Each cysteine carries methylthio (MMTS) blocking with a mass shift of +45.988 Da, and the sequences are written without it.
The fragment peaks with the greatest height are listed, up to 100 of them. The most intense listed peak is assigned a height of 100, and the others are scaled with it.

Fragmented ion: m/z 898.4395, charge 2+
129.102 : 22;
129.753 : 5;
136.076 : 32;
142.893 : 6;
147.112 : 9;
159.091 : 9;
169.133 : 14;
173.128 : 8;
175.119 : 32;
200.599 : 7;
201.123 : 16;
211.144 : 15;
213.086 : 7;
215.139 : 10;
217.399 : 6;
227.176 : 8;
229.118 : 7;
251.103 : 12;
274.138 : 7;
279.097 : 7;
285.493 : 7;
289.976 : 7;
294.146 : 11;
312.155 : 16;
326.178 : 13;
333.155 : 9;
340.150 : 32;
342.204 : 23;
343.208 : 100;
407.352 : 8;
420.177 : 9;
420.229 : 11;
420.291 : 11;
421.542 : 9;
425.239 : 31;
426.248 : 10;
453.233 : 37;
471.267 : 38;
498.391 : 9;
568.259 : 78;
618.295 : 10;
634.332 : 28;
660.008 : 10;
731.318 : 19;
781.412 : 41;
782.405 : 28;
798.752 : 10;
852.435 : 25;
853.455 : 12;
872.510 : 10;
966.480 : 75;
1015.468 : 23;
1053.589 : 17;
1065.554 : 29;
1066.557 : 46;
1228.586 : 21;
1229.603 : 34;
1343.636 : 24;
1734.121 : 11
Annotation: 175.119 y1+ +R; 343.208 y3+ +PA; 471.267 y4+ +Q; 634.332 y5+ +Y; 852.435 y7+ +AF; 966.480 y8+ +N; 1065.554 y9+ +V; 1343.636 y11+ +DY; 340.150 b3+ +(pyro)-QDL; 453.233 b4+ +L; 568.259 b5+ +D; 731.318 b6+ +Y; 1015.468 b9+ +VNA; 326.178 y3-NH3+; 312.155 a3+; 425.239 a4+; 201.123 internal-DL-CO; 227.176 internal-LL; 229.118 internal-DL; 251.103 internal-DY-CO; 279.097 internal-DY; 333.155 internal-NAF; 342.204 internal-DLL; 136.076 imm(Y)
Best match: (pyro)-QDLLDYVNAFYQPAR [99%]
PTMs: cyclisation to pyroglutamate on the N-terminus; Formula: C83H118N20O25; Theoretical neutral mass: 1794.8577 Da; Intensity explained: 60%; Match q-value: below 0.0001; From protein: Mitochondrial-processing peptidase subunit beta (LOC103512280, A0A1S3D669); Species: Diaphorina citri; Measured neutral mass: 1794.864 Da

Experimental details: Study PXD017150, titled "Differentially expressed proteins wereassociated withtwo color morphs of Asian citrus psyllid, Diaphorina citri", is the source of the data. Taxon: Diaphorina citri. The peptides result from digestion with trypsin. Mass spectrometer: Q Exactive.